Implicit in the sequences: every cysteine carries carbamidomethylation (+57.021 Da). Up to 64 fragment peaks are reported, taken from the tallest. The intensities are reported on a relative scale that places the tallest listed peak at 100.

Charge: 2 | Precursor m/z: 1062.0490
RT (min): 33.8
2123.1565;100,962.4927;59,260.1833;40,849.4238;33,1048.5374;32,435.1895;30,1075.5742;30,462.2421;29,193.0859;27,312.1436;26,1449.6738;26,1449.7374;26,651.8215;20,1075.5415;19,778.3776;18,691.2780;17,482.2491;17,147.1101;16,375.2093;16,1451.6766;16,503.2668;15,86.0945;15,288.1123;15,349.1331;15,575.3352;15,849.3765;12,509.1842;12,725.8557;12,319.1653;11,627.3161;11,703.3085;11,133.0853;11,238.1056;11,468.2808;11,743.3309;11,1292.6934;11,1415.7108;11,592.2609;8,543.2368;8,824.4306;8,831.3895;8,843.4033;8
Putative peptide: RYDELTALLSSAEVISDIK
Estimated probability: 90%
Next best: none
PTMs: none
Precursor mass error: -15.2 ppm
Cleavages seen: 7 of 18
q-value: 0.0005
Labelled peaks: 962.49 b8; 849.42 b7; 1048.54 y10; 1075.57 b9; 1449.74 b13; 778.38 b6; 147.11 y1; 86.09 immonium L/I; 575.34 y5; 831.39 b7-H2O

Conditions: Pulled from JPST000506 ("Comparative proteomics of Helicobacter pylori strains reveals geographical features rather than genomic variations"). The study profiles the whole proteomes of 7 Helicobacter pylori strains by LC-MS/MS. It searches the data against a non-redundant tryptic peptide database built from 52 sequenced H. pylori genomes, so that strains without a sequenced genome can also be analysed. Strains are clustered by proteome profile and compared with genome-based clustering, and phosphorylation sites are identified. Protein cleavage by trypsin.